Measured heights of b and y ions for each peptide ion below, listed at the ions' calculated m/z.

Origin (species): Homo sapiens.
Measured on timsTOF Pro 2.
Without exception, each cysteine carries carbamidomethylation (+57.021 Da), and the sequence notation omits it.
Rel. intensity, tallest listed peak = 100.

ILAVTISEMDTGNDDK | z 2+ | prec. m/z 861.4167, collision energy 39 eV
227.175 61 b2
262.140 90 y2
298.213 68 b3
397.281 23 b4
498.329 83 b5
548.231 100 y5
611.413 92 b6
649.279 73 y6
764.306 58 y7
895.346 45 y8
1024.389 31 y9
1073.555 85 b10
1111.421 86 y10
1224.505 51 y11
1325.553 66 y12
1424.621 65 y13

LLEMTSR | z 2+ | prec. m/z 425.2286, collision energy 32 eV
262.151 100 y2
363.199 48 y3
494.239 85 y4
623.282 96 y5
736.366 64 y6

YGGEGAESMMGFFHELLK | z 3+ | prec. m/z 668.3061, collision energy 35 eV
221.092 100 b2
260.197 65 y2
278.114 35 b3
373.281 54 y3
407.156 39 b4
502.324 78 y4
561.294 74 y9++
626.815 81 y10++
639.382 98 y5
664.257 43 b7
670.331 50 y11++
734.852 49 y12++
751.289 85 b8
751.297 38 b14++
786.451 79 y6
798.881 48 y14++
863.402 42 y15++
882.330 35 b9
920.424 54 y17++
933.519 15 y7
990.541 49 y8
1121.581 52 y9
1252.622 32 y10
1339.654 18 y11
1468.696 49 y12

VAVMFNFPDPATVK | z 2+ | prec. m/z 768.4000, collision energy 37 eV
270.181 60 b3
401.222 49 b4
418.266 37 y4
515.319 100 y5
727.398 59 y7
809.401 66 b7
874.467 79 y8
988.510 47 y9
1118.534 48 b10
1135.578 42 y10
1189.571 27 b11
1266.619 43 y11

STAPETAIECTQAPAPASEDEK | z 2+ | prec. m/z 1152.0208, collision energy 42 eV
486.219 39 b5
520.225 14 y4
587.267 7 b6
607.257 42 y5
658.304 100 b7
771.388 53 b8
775.347 70 y7
900.431 57 b9
943.437 29 y9
1014.474 13 y10
1060.462 22 b10
1142.532 29 y11
1161.509 26 b11
1243.580 30 y12
1360.605 40 b13
1403.611 12 y13
1528.695 14 b15

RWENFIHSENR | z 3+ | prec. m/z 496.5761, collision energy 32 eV
289.162 76 y2
343.188 38 b2
418.204 39 y3
472.230 41 b3
505.237 93 y4
586.273 76 b4
642.295 100 y5
666.310 24 y10++
733.342 66 b5
755.379 43 y6
846.426 25 b6

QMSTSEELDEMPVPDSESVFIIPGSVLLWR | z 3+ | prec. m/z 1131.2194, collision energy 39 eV
361.198 51 y2
587.366 47 y4
664.261 63 b6
793.303 11 b7
830.488 85 y7
906.387 31 b8
927.541 83 y8
958.020 100 y17++
1021.414 48 b9
1040.625 58 y9
1056.080 64 y19++
1150.457 48 b10
1153.709 35 y10
1281.497 8 b11
1300.778 41 y11
1477.619 35 b13
1486.878 32 y13

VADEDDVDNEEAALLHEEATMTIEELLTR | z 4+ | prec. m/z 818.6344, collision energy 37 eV
276.167 47 y2
286.140 44 b3
389.251 33 y3
415.182 16 b4
437.256 44 y7++
487.779 35 y8++
502.335 41 y4
530.209 41 b5
631.377 21 y5
645.236 33 b6
744.305 9 b7
760.420 100 y6
836.914 29 y14++
859.332 6 b8
873.504 18 y7
973.375 28 b9
974.552 18 y8
1021.035 33 y18++
1033.445 23 b19++
1083.969 33 b20++
1102.417 14 b10
1105.592 20 y9
1150.078 35 y20++
1200.013 17 b22++
1207.099 35 y21++

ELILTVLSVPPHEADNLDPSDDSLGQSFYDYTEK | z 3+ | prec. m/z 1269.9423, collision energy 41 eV
469.302 54 b4
540.266 31 y4
570.350 31 b5
669.418 48 b6
782.502 100 b7
869.534 42 b8
921.504 58 b17++
926.400 74 y16++
965.425 27 y7
968.603 42 b9
983.913 39 y17++
1052.457 28 y8
1071.060 23 b20++
1128.573 48 b21++
1420.612 35 y25++
1422.201 72 b27++
1437.653 8 y12
1495.735 8 b28++
1513.662 24 y27++
1570.204 40 y28++

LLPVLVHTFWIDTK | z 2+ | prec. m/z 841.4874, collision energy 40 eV
248.160 100 y2
536.381 24 b5
635.449 49 b6
809.419 33 y6
873.556 43 b8
910.467 48 y7
1146.594 27 y9
1259.678 29 y10

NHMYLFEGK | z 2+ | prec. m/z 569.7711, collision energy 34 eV
204.134 22 y2
252.109 40 b2
333.177 61 y3
383.150 56 b3
480.245 100 y4
546.213 88 b4
593.329 36 y5
659.297 54 b5
756.393 17 y6
806.365 47 b6
887.433 81 y7

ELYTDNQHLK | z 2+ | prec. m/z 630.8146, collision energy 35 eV
243.134 16 b2
260.197 41 y2
397.256 50 y3
622.272 27 b5
639.357 100 y5
736.315 47 b6
754.384 94 y6
855.432 69 y7
1001.432 47 b8
1018.495 58 y8
1114.516 39 b9
1131.579 30 y9

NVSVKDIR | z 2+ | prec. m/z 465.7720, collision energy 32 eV
214.119 47 b2
531.325 24 y4
630.393 3 y5
717.425 100 y6
816.494 19 y7